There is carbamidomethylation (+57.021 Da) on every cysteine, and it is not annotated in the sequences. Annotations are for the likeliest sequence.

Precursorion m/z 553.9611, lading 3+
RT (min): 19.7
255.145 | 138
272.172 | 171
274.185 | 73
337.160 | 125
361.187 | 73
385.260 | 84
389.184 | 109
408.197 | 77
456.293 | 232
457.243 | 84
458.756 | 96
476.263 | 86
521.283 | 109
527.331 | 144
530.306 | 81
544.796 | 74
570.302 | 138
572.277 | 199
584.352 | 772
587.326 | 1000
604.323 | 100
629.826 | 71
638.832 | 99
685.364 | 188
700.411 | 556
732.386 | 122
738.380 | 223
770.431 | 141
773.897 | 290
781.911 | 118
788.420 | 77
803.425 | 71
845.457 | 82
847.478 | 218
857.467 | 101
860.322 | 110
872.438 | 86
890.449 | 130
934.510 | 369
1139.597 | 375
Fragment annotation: y2 = 272.172; y3 = 385.260; y4 = 456.293; y5 = 527.331; y6 = 584.352; y7 = 770.431; y8 = 857.467; y11 = 1139.597; y11++ = 570.302; y12++ = 638.832; y14++ = 738.380; y15++ = 773.897; b5 = 521.283; b9 = 890.449; y2-NH3 = 255.145; y12-H2O++ = 629.826; b9-H2O = 872.438; int(AQH) = 337.160; int(AAQH) = 408.197
Possible peptides:
1) LAAQHPGQSWGAAIPR, very strong, 99%
Mods: none
Formula: C74H114N24O20
Error: -1.6 ppm
Share of listed intensity explained: 47%
Cleavages seen: 11 of 15
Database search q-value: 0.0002
Protein match: Phosphomethylpyrimidine synthase (thiC, Q1D4L3)
Taxon: Myxococcus xanthus
Measured neutral mass: 1658.861 Da
Cleavage: one end was not made by the enzyme

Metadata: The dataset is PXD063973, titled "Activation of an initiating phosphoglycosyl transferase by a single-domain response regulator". The sample derives from Myxococcus xanthus DK 1622. Cleavage enzyme: trypsin. The mass spectrometer used was Orbitrap Exploris 480, with HCD as the fragmentation method.